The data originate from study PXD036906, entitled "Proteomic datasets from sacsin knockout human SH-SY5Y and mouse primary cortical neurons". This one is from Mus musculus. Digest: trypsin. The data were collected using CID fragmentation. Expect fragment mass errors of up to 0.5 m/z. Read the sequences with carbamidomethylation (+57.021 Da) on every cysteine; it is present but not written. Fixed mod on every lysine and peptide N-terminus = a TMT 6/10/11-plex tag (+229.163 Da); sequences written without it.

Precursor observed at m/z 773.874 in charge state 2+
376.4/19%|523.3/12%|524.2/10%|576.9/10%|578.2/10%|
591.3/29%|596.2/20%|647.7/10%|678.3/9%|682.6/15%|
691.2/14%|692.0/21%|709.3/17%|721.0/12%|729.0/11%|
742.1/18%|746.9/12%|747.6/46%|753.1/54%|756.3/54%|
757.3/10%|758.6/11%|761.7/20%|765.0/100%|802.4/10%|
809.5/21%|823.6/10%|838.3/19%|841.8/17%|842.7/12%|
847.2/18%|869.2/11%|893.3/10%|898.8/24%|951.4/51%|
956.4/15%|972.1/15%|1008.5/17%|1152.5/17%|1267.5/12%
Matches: {"LTFSCLGGSDNF": 0.99}
Chemical formula: C65[13C]4H104N15[15N]O22S | Calculated monoisotopic mass: 1545.7336 Da | Bond coverage: 7 of 11 | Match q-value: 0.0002 | From protein: Prostaglandin E synthase 3 (Ptges3, Q9R0Q7) | Position in protein: 36-47 | Species: Mus musculus | Specificity: one end was not made by the enzyme
Marked peaks: y6-H2O (578.2) | b3 (591.3) | y6 (596.2) | b4 (678.3) | y7 (709.3) | parent-H2O^2 (765.0) | b5 (838.3) | y8 (869.2) | b6 (951.4) | y9 (956.4) | b7 (1008.5) | b9 (1152.5) | b10 (1267.5)